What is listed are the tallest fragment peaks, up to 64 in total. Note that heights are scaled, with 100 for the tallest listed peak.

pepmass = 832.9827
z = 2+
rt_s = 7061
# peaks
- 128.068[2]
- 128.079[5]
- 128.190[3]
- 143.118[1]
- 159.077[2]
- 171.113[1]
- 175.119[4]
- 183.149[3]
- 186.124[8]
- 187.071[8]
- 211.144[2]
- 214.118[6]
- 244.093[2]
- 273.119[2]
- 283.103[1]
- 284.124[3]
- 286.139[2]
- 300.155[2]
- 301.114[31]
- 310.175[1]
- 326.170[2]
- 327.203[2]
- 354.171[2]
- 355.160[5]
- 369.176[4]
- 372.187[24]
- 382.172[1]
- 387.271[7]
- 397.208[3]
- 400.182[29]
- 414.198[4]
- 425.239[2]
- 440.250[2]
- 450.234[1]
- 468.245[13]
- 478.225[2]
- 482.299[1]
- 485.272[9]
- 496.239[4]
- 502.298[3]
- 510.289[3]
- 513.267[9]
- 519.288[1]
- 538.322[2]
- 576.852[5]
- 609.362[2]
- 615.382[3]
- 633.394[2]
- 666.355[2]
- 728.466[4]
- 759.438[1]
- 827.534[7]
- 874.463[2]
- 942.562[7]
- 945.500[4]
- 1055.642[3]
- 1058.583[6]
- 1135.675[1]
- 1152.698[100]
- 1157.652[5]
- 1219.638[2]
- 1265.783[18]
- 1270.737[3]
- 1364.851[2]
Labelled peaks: y(1) (175.119), y(3) (387.271), y(4) (502.298), y(5) (615.382), y(6) (728.466), y(7) (827.534), y(8) (942.562), y(9) (1055.642), y(10) (1152.698), y(10) 2+ (576.852), y(11) (1265.783), y(11) 2+ (633.394), y(12) (1364.851), b(2) (187.071), b(3) (301.114), b(4) (400.182), b(5) (513.267), y(4)-NH3 (485.272), y(10)-NH3 (1135.675), b(3)-H2O (283.103), b(4)-H2O (382.172), b(5)-NH3 (496.239), a(2) (159.077), a(3) (273.119), a(4) (372.187), LP-CO internal (183.149), NV-CO internal (186.124), LP internal (211.144), NV internal (214.118), EN internal (244.093), PID internal (326.170), NVL internal (327.203), PIDV internal (425.239), PIDVL internal (538.322)
Ranked matches:
- GENVLPIDVLIDLVR, confident, 99%
Modified residues: none | Error: -0.0 ppm | From protein: Polyhydroxyalkonate synthesis repressor, PhaR (Pden_0960, A1B0M7) | Protein positions: 71-85 | Measured neutral mass: 1663.951 Da | Order taken from the database: G1-E2, L13-V14

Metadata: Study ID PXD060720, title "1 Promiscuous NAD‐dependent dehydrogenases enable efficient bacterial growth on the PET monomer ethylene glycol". Derived from Paracoccus denitrificans SD1. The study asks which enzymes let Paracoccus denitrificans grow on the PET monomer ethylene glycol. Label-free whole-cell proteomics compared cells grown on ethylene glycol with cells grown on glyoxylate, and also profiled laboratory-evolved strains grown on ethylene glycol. Proteins were cut into peptides with trypsin. The instrument in this experiment was Orbitrap Exploris 480; ions were fragmented by HCD.